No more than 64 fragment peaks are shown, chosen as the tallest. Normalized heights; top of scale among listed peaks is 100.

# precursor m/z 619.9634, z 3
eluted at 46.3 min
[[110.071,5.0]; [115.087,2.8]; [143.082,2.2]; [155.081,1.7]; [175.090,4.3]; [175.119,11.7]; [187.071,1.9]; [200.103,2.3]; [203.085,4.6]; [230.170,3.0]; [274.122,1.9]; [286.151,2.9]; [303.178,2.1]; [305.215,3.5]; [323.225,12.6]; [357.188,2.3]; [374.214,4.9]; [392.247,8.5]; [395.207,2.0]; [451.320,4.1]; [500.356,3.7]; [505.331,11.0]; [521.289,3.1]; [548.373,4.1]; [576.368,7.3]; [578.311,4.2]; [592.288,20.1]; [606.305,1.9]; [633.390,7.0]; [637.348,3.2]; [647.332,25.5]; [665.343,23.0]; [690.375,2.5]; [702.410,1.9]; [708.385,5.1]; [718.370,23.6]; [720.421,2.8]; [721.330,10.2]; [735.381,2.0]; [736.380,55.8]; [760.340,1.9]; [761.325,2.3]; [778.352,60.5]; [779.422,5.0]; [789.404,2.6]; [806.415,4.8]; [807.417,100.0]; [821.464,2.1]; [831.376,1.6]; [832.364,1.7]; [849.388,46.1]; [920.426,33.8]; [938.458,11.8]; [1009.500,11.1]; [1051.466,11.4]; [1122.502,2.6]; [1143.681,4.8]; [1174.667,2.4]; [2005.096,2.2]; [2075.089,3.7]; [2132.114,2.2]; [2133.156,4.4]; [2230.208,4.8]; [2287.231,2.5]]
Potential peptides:
1. (tmtpro)-SEGSAAMAAGESMAQR (0.99)
Modified residues: a TMTpro tag on the N-terminus; Molecular formula: C67[13C]7H125N21[15N]2O28S2; Calculated mass: 1856.8681 Da; Precursor error: +0.1 ppm; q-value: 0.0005; Cleavage: one end was not made by the enzyme
Peak assignments:
[[110.071,5.0] (none); [115.087,2.8] (internal AA-CO); [143.082,2.2] (internal AA); [155.081,1.7] (none); [175.090,4.3] (internal AM-CO); [175.119,11.7] (y1); [187.071,1.9] (internal EG); [200.103,2.3] (internal AQ); [203.085,4.6] (internal AM); [230.170,3.0] (none); [274.122,1.9] (internal AAM); [286.151,2.9] (y2-NH3); [303.178,2.1] (y2); [305.215,3.5] (tag ion); [323.225,12.6] (none); [357.188,2.3] (y3-NH3); [374.214,4.9] (y3); [392.247,8.5] (b1); [395.207,2.0] (none); [451.320,4.1] (none); [500.356,3.7] (none); [505.331,11.0] (none); [521.289,3.1] (b2); [548.373,4.1] (none); [576.368,7.3] (none); [578.311,4.2] (b3); [592.288,20.1] (y5); [606.305,1.9] (none); [633.390,7.0] (none); [637.348,3.2] (a4); [647.332,25.5] (b4-H2O); [665.343,23.0] (b4); [690.375,2.5] (none); [702.410,1.9] (none); [708.385,5.1] (a5); [718.370,23.6] (b5-H2O); [720.421,2.8] (none); [721.330,10.2] (y6); [735.381,2.0] (none); [736.380,55.8] (b5); [760.340,1.9] (y7-H2O); [761.325,2.3] (y7-NH3); [778.352,60.5] (y7); [779.422,5.0] (a6); [789.404,2.6] (b6-H2O); [806.415,4.8] (none); [807.417,100.0] (b6); [821.464,2.1] (none); [831.376,1.6] (y8-H2O); [832.364,1.7] (y8-NH3); [849.388,46.1] (y8); [920.426,33.8] (y9); [938.458,11.8] (b7); [1009.500,11.1] (b8); [1051.466,11.4] (y10); [1122.502,2.6] (y11); [1143.681,4.8] (none); [1174.667,2.4] (none); [2005.096,2.2] (none); [2075.089,3.7] (none); [2132.114,2.2] (none); [2133.156,4.4] (none); [2230.208,4.8] (none); [2287.231,2.5] (none)]

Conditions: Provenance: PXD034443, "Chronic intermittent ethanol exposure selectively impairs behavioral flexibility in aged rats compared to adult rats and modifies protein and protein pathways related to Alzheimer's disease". Taxonomy: Rattus norvegicus. Experimental condition: material: hippocampus; time: young adult (8 weeks old at start); tmt mix: ethanol gavage and water gavage rats; fraction: 11. Digest: trypsin. Spectra were acquired on Q Exactive HF.